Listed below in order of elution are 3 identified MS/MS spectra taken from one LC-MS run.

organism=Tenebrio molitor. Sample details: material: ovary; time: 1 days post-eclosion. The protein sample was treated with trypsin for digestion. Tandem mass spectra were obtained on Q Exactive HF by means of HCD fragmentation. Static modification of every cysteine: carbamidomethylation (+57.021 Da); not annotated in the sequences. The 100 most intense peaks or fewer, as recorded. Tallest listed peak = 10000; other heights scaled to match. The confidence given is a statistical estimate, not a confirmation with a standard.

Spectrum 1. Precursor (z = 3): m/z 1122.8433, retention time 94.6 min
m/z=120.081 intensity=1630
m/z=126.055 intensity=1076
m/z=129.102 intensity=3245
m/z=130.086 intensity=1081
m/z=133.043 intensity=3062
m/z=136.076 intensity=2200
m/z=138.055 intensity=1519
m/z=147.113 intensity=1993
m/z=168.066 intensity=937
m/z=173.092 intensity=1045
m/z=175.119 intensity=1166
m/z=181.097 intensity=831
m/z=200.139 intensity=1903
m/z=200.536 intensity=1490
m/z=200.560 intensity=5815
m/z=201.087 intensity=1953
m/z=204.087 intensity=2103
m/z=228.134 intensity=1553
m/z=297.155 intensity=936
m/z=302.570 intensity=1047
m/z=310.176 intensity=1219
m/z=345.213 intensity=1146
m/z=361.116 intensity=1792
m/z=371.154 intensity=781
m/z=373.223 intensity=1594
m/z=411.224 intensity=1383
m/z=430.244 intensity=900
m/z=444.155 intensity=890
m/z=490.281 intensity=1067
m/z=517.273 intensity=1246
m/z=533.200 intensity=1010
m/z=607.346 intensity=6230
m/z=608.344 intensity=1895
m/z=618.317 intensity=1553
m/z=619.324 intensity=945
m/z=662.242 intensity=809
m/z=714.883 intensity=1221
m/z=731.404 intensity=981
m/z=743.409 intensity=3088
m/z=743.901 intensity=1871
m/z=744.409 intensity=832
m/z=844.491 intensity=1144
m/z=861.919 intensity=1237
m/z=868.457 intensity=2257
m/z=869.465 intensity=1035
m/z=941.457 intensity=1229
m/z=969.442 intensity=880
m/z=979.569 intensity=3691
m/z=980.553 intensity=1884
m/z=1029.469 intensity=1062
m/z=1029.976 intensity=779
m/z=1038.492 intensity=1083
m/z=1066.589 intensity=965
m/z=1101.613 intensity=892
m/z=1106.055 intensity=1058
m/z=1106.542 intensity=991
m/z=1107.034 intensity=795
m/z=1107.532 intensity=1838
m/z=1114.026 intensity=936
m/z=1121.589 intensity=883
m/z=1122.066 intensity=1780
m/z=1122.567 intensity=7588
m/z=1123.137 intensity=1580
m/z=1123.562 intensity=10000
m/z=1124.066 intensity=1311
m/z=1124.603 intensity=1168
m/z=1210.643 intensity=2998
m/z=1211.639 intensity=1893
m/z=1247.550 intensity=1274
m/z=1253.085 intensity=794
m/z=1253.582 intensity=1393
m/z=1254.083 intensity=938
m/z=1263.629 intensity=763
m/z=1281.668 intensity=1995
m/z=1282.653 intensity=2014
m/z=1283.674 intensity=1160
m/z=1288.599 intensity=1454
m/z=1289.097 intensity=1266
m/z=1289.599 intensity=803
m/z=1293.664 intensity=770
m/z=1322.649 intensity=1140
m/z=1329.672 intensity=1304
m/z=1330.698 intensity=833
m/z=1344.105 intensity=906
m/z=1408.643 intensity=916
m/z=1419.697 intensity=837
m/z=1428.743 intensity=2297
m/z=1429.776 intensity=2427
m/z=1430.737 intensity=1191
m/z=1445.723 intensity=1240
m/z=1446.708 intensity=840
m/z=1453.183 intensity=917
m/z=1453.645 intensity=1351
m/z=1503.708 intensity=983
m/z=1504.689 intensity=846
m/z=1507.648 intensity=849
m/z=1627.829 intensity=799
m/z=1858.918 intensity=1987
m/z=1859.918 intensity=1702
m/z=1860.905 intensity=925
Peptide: AECTAEQAYEHTDGTCIFASGSPFKPVTYK via the M+1 peak
Reliability: 0.98
Interpreted peaks:
immonium F	120.081
y1-H2O	129.102
y1-NH3	130.086
immonium C(cam)	133.043
immonium Y	136.076
y1	147.113
a2	173.092
b2	201.087
y2	310.176
b3	361.116
int. PFK	373.223
y3	411.224
b4-H2O	444.155
y8++	490.281
b5	533.200
y5	607.346
y5 iso1	608.344
b6	662.242
y13++	714.883
y8	979.569
y19++	1038.492
y9	1066.589
y11	1210.643
y11 iso1	1211.639
y22++	1253.085
y22++ iso1	1253.582
y22++ iso2	1254.083
y12	1281.668
y23++	1288.599
y23++ iso1	1289.097
y23++ iso2	1289.599
y24-NH3++	1344.105
y25-NH3++	1408.643
y13	1428.743

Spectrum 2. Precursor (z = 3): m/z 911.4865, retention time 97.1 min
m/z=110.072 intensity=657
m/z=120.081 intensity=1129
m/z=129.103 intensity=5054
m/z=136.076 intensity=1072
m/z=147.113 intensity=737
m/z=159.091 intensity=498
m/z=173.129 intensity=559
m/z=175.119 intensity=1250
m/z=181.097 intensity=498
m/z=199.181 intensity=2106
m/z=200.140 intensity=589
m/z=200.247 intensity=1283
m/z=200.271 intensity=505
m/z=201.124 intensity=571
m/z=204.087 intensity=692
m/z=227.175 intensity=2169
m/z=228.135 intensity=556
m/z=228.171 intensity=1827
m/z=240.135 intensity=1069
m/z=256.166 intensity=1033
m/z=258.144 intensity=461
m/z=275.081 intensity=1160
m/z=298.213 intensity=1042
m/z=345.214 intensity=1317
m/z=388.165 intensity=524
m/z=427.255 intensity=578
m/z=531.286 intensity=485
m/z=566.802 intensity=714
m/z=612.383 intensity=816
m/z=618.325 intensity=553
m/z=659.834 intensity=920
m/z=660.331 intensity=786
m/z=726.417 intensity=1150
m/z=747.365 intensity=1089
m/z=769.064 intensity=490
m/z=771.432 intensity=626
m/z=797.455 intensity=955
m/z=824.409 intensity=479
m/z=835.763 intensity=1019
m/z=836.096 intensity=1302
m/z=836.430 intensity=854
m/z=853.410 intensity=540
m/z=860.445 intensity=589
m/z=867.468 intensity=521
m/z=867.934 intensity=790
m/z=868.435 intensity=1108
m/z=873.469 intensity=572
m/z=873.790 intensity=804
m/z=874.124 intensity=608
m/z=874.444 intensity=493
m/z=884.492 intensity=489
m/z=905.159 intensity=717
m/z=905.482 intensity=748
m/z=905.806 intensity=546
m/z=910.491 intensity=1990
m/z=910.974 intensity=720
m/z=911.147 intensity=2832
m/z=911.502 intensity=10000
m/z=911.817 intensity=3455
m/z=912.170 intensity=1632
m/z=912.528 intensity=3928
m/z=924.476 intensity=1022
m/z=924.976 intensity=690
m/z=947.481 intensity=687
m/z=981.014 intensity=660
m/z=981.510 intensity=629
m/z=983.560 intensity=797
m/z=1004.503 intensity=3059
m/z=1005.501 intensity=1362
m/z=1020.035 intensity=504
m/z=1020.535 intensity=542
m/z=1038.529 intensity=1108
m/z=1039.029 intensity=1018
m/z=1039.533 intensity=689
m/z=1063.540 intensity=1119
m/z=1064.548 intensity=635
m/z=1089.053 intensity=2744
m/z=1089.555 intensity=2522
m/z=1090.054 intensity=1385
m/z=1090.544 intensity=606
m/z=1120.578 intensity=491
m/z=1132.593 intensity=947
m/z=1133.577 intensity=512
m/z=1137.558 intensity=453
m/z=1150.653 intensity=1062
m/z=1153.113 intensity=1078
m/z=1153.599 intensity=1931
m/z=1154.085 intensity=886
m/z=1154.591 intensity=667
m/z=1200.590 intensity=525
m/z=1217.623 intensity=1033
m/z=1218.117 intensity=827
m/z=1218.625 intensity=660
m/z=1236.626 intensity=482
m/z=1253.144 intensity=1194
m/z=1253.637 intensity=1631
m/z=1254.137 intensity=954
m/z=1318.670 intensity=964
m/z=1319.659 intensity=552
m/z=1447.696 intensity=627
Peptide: LLAEKTDLLSSLEGEKGSLSEVQER via the M+1 peak
Reliability: 0.99
Interpreted peaks:
y1	175.119
a2	199.181
b2	227.175
int. GSL-H2O	240.135
int. GSL	258.144
b3	298.213
b4	427.255
y4	531.286
y10++	566.802
y12++	659.834
y12++ iso1	660.331
y6	747.365
b7	771.432
y15++	824.409
y23+++	835.763
y23+++ iso1	836.096
y23+++ iso2	836.430
y7	860.445
b8-NH3	867.468
y16++	867.934
y16++ iso1	868.435
b8	884.492
precursor-H2O+++	905.159
precursor-NH3+++	905.482
precursor+++	911.147
y17++	924.476
y17++ iso1	924.976
y8	947.481
y18++	981.014
y18++ iso1	981.510
y9	1004.503
y9 iso1	1005.501
y19++	1038.529
y19++ iso1	1039.029
y19++ iso2	1039.533
y20++	1089.053
y20++ iso1	1089.555
y20++ iso2	1090.054
y10	1132.593
y21++	1153.113
y22++	1217.623
y22++ iso1	1218.117
y22++ iso2	1218.625
y23++	1253.144
y23++ iso1	1253.637
y23++ iso2	1254.137
y12	1318.670
y13	1447.696

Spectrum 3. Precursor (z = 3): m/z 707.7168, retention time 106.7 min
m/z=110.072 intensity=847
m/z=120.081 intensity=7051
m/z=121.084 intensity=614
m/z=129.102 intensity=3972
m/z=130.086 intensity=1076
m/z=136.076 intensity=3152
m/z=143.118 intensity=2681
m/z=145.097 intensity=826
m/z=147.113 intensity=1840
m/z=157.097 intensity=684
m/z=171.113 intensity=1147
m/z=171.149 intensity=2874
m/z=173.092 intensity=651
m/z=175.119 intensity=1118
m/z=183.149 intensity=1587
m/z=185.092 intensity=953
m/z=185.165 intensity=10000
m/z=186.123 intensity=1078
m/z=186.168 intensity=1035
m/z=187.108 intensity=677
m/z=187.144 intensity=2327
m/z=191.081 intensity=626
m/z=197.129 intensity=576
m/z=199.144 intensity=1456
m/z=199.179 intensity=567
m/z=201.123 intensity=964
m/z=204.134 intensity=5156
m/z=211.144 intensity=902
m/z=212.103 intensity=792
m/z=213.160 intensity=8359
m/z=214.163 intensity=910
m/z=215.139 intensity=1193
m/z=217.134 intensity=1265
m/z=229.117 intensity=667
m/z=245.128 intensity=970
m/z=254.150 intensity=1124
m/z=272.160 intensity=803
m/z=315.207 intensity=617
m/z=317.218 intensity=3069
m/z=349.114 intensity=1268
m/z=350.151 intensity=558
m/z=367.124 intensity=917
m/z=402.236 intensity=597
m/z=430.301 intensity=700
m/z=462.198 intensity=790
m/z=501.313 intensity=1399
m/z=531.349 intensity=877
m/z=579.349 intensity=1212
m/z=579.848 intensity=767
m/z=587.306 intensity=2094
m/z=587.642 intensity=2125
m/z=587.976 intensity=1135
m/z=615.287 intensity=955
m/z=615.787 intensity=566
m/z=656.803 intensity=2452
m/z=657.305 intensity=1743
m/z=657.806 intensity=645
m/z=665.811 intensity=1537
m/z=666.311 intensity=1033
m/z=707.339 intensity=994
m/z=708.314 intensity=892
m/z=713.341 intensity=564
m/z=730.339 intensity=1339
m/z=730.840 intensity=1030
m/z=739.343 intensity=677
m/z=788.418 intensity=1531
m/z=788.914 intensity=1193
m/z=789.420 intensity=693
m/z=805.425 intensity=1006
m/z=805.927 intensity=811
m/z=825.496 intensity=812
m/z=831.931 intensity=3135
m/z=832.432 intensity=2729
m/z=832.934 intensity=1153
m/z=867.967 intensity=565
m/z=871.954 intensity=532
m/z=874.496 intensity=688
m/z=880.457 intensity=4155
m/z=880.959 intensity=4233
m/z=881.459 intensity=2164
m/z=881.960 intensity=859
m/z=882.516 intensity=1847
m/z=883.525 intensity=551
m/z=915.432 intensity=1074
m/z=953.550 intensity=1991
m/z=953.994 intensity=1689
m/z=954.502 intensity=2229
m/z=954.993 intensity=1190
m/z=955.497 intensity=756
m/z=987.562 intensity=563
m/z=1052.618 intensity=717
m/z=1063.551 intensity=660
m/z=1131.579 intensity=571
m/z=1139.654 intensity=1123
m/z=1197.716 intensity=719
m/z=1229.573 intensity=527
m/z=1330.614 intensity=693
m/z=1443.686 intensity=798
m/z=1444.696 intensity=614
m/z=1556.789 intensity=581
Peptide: IVFPSSTDDDREIITIIGK via the M+2 peak
Reliability: 0.99
Interpreted peaks:
immonium F	120.081
immonium F iso1	121.084
y1-H2O	129.102
y1-NH3	130.086
y1	147.113
a2	185.165
y2-H2O	186.123
a2 iso1	186.168
y2-NH3	187.108
y2	204.134
b2	213.160
b2 iso1	214.163
y3	317.218
y4	430.301
y5	531.349
y10++	579.349
y10++ iso1	579.848
y16+++	587.306
y16+++ iso1	587.642
y16+++ iso2	587.976
y14++	788.418
y14++ iso1	788.914
y14++ iso2	789.420
y15++	831.931
y15++ iso1	832.432
y15++ iso2	832.934
y16++	880.457
y16++ iso1	880.959
y16++ iso2	881.459
y16++ iso3	881.960
y17++	953.994
y17++ iso1	954.502